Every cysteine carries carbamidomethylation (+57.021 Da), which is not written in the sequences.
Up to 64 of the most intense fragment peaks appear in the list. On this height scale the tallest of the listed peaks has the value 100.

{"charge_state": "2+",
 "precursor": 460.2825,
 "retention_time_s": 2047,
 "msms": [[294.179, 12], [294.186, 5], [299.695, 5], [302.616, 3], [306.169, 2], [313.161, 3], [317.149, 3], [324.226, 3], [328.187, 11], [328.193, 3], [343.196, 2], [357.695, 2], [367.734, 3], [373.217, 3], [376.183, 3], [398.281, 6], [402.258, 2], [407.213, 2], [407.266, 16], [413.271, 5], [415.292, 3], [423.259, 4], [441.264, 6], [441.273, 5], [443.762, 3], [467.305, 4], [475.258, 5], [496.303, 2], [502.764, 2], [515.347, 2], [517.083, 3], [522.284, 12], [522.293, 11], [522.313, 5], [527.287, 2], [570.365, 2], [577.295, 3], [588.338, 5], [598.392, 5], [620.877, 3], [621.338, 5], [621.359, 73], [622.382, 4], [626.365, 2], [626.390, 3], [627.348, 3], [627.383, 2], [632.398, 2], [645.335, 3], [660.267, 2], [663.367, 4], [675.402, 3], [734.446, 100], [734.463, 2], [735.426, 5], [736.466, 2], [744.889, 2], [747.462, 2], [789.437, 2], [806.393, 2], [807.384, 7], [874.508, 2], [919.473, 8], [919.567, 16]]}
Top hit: GKIVLDFK - 0.85; something unlisted - 0.15
Mods: none | Elemental formula: C44H74N10O11 | Calculated mass: 918.5539 Da | Mass error: -3.7 ppm | Bond coverage: 4 of 7 | Precursor neutral mass: 918.550 Da
Peak labels:
  294.179 y_2
  522.293 y_4
  621.359 y_5
  734.446 y_6
  398.281 b_4
  626.390 b_6
  423.259 y_7-NH3 2+
  598.392 a_6
  919.567 precursor
  328.187 internal VLD
  441.273 internal IVLD
  475.258 internal VLDF

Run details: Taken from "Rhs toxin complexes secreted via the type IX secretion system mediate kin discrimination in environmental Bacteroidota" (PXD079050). Species sampled: Chryseobacterium nematophagum. Experimental condition: material: culture supernatant (secreted proteins); time: overnight culture; extract: TCA precipitation. Enzyme: trypsin. Spectra from timsTOF HT.